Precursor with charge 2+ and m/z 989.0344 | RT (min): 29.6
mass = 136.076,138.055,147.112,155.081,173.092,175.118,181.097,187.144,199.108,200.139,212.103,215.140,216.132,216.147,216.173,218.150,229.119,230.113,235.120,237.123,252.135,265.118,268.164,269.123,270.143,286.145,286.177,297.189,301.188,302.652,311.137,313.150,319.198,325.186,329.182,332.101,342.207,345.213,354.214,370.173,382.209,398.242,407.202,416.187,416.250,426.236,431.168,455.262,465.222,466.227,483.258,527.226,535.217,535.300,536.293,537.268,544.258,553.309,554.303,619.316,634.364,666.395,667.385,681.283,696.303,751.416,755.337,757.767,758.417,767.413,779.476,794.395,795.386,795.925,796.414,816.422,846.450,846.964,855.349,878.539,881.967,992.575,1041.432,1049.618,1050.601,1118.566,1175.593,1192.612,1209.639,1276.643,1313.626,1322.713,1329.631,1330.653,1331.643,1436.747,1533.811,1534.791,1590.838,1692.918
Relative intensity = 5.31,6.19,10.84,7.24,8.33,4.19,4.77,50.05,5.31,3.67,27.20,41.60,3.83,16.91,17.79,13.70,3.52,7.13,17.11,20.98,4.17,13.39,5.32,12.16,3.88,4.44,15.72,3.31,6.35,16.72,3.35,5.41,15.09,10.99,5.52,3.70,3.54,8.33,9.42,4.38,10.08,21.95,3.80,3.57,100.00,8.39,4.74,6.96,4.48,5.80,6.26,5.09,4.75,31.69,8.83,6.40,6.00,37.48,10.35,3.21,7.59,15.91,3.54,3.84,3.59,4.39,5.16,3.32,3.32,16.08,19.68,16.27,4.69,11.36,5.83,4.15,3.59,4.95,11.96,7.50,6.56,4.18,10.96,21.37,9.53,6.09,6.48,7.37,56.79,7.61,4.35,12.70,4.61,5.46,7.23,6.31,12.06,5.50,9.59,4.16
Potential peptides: {"TLATGPNIC(cam)GNVIIHPTAK": "confident"}
PTMs: carbamidomethylation on C9; Elemental formula: C86H145N25O26S; Calculated mass: 1976.0513 Da; Matched intensity: 65%; Bonds covered: 17 of 18; Source protein: mannose-1-phosphate guanylyltransferase (EmuJ_001172900, A0A068XTX0); Residues: 246-264; Order not shown by the fragments: T1-L2
Ions assigned: 416.250 -> y4; 1209.639 -> y11; 187.144 -> a2; 215.140 -> b2; 553.309 -> y5; 535.300 -> y5-H2O; 212.103 -> internal-PN; 398.242 -> y4-H2O; 1049.618 -> y10; 779.476 -> y7; 235.120 -> internal-HP; 767.413 -> y14²⁺; 666.395 -> y6; 286.177 -> b3; 319.198 -> y3; 218.150 -> y2; 1322.713 -> y12; 269.123 -> internal-GPN; 1533.811 -> y14; 795.925 -> y15²⁺; 325.186 -> internal-PNI; 147.112 -> y1; 382.209 -> internal-GPNI; 1590.838 -> y15; 426.236 -> b5-H2O; 173.092 -> internal-AT; 878.539 -> y8; 1192.612 -> y11-NH3; 155.081 -> internal-GP; 230.113 -> internal-ATG; 881.967 -> y17²⁺; 301.188 -> y3-H2O; 1436.747 -> y13; 268.164 -> b3-H2O; 199.108 -> internal-PT; 181.097 -> internal-PT-H2O; 431.168 -> internal-C(cam)GNV; 370.173 -> internal-TGPN; 992.575 -> y9; 252.135 -> internal-PTA-H2O; 270.143 -> internal-PTA; 407.202 -> internal-HPTA; 332.101 -> internal-C(cam)GN; 200.139 -> y2-H2O; 846.450 -> y16²⁺; 758.417 -> y14-H2O²⁺

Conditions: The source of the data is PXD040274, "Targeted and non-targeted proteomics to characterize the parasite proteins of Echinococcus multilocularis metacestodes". Species of origin: Echinococcus multilocularis. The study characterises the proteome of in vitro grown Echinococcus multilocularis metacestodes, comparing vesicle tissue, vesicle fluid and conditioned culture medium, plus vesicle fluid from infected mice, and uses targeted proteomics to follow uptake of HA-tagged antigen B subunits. Protease for the digest: trypsin. Fragmented using HCD.